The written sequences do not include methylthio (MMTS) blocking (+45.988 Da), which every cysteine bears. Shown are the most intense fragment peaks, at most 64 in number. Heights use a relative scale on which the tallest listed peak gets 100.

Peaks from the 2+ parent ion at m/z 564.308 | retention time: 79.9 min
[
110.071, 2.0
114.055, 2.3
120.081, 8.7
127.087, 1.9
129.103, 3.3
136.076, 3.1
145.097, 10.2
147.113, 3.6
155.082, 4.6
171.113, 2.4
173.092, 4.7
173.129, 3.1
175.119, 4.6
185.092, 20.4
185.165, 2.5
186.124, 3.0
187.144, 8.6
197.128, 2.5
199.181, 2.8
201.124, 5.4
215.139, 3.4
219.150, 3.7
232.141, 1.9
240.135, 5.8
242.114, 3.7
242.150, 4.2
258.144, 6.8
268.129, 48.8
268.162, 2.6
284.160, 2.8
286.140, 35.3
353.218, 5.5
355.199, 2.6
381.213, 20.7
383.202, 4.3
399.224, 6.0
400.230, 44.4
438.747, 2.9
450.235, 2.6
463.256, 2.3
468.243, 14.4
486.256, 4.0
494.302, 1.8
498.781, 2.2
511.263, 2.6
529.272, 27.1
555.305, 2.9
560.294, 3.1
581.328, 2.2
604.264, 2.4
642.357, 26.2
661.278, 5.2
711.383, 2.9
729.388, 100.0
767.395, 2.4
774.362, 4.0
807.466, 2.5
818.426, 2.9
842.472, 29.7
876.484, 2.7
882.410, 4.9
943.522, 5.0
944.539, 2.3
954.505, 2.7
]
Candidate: (+42.01)-AATLSLEPAGR
Confidence: 99%
Modified residues: acetylation on the N-terminus
Calculated monoisotopic mass: 1126.5982 Da
Bond coverage: 9 of 10
Source protein: Acyl-CoA thioesterase 4 (Acot4, D3ZIQ1)
Residues: 72-82
Species: Rattus norvegicus
Precursor neutral mass: 1126.601 Da
Marked peaks:
| m/z | ion |
|---|---|
| 175.119 | y1 |
| 232.141 | y2 |
| 400.230 | y4 |
| 529.272 | y5 |
| 642.357 | y6 |
| 729.388 | y7 |
| 842.472 | y8 |
| 943.522 | y9 |
| 114.055 | b1 |
| 185.092 | b2 |
| 286.140 | b3 |
| 399.224 | b4 |
| 486.256 | b5 |
| 383.202 | y4-NH3 |
| 511.263 | y5-H2O |
| 711.383 | y7-H2O |
| 463.256 | y9-H2O++ |
| 498.781 | y10-H2O++ |
| 268.129 | b3-H2O |
| 381.213 | b4-H2O |
| 468.243 | b5-H2O |
| 581.328 | b6-H2O |
| 258.144 | a3 |
| 555.305 | parent-H2O++ |
| 145.097 | internal-AT-CO |
| 155.082 | internal-AT-H2O |
| 173.092 | internal-AT |
| 173.129 | internal-LS-CO |
| 187.144 | internal-TL-CO |
| 197.128 | internal-TL-H2O |
| 201.124 | internal-LS |
| 215.139 | internal-TL |

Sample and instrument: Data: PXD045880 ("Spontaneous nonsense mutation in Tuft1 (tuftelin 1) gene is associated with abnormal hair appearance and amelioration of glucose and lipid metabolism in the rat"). Species: Rattus norvegicus. Proteins were cut into peptides with trypsin. Spectra from Orbitrap Exploris 480, fragmentation method HCD.